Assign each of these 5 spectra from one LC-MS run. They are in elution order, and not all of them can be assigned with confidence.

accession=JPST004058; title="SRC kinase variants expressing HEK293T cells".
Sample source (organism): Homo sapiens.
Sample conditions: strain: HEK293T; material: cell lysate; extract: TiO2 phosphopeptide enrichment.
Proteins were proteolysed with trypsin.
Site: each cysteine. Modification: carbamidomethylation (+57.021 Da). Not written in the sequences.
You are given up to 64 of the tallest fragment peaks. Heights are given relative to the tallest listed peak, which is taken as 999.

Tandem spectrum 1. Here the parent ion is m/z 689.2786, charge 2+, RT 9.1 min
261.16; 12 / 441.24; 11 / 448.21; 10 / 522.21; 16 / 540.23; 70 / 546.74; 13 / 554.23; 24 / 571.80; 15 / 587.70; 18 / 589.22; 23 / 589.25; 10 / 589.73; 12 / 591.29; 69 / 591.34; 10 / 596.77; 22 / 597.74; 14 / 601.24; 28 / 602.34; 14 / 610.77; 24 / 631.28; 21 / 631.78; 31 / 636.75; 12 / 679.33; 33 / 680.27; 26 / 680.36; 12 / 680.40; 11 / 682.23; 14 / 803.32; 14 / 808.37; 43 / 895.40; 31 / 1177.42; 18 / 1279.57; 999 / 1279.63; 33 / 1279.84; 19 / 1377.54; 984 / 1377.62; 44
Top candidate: unassigned
Neutral mass: 1376.543 Da

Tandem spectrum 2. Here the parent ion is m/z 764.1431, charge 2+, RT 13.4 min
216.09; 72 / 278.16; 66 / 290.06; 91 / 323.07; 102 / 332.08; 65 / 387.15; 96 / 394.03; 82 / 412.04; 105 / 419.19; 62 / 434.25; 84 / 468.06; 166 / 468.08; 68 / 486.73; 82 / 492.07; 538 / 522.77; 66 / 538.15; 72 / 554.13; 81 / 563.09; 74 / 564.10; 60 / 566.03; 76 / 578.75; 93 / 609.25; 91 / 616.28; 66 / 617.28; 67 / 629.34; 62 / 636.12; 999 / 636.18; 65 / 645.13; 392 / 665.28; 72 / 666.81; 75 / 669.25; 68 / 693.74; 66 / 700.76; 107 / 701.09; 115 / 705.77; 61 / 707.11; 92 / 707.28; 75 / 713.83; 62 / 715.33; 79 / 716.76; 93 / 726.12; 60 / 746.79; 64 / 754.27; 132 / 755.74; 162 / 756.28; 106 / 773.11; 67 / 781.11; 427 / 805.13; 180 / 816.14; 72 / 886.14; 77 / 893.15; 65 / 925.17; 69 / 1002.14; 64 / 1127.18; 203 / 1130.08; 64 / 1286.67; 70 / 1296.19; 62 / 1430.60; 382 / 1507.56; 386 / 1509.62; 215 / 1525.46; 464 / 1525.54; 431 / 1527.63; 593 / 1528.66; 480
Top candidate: not identified
Neutral mass: 1526.272 Da

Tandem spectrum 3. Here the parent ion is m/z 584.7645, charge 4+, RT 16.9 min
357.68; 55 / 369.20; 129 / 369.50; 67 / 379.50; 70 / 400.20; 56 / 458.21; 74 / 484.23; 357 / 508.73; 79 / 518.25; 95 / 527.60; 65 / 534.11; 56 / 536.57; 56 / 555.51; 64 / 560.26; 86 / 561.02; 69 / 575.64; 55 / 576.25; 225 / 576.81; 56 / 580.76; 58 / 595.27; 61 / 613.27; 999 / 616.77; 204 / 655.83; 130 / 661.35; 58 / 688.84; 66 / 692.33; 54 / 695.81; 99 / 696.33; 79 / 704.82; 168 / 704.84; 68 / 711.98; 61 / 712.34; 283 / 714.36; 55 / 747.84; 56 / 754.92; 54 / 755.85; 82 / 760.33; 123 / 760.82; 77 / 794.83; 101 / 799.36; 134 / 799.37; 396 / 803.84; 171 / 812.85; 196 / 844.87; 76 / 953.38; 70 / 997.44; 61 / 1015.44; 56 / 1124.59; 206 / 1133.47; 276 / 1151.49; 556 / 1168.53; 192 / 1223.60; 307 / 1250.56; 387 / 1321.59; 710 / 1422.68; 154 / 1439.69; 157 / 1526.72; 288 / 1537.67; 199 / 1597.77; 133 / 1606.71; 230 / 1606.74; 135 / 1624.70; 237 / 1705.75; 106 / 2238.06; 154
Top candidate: no confident match
Neutral mass: 2335.029 Da

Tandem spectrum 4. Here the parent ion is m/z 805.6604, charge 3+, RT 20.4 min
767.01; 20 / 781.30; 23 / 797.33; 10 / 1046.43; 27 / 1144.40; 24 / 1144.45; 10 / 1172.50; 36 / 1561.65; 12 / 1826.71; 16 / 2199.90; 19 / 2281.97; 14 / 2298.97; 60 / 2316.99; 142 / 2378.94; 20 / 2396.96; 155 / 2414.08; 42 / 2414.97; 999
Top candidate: unassigned
Neutral mass: 2413.959 Da

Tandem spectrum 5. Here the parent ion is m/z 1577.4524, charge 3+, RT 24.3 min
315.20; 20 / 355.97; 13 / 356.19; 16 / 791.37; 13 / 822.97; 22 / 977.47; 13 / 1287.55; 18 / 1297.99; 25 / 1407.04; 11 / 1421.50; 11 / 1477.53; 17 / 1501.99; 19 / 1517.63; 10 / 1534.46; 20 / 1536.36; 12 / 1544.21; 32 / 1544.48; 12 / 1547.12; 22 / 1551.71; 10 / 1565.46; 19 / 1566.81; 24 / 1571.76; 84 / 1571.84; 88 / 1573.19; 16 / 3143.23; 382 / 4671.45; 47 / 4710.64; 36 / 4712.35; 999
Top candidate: unknown
Neutral mass: 4729.335 Da